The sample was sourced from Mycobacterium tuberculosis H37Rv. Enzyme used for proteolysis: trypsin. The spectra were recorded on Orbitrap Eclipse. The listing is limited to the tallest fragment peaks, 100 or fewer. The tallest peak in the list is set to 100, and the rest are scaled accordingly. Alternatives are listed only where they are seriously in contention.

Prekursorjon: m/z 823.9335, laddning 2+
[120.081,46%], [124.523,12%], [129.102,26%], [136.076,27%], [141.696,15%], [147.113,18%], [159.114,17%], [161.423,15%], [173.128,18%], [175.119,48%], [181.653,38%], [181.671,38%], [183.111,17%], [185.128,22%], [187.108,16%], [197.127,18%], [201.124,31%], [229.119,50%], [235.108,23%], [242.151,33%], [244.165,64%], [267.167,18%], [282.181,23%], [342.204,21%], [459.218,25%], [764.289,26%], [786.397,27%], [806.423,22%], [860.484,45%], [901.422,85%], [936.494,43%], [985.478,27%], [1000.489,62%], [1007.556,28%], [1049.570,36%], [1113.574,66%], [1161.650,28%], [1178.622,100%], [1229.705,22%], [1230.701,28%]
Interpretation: VSLSFLVDDLVM[Oxidation]HR
Confidence in the match: near certain, 99%
Theoretical neutral mass: 1645.8498 Da; Precursor error: +1.6 ppm; Bond coverage: 7 of 13; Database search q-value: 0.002; Protein: Adenosine kinase (adoK, P9WID5); Location: 33-46; Organism: Mycobacterium tuberculosis; Order not shown by the fragments: V1-S2, L3-F5, D9-V11, M12-H13
Explained peaks: 120.08 [Imm-F]; 159.11 [a2]; 175.12 [y1]; 187.11 [b2]; 282.18 [b3-H2O]; 459.22 [y3]; 786.40 [y6]; 901.42 [y7]; 936.49 [y8-CH4SO]; 1000.49 [y8]; 1049.57 [y9-CH4SO]; 1113.57 [y9]
Likely co-fragmented peptide: IDLQGNFFDAIGLPK/2 at m/z 824.44, with 147.11 [y1]; 229.12 [b2]; 244.17 [y2]; 342.20 [b3]; 860.48 [y8]; 1007.56 [y9]; 1178.62 [y11]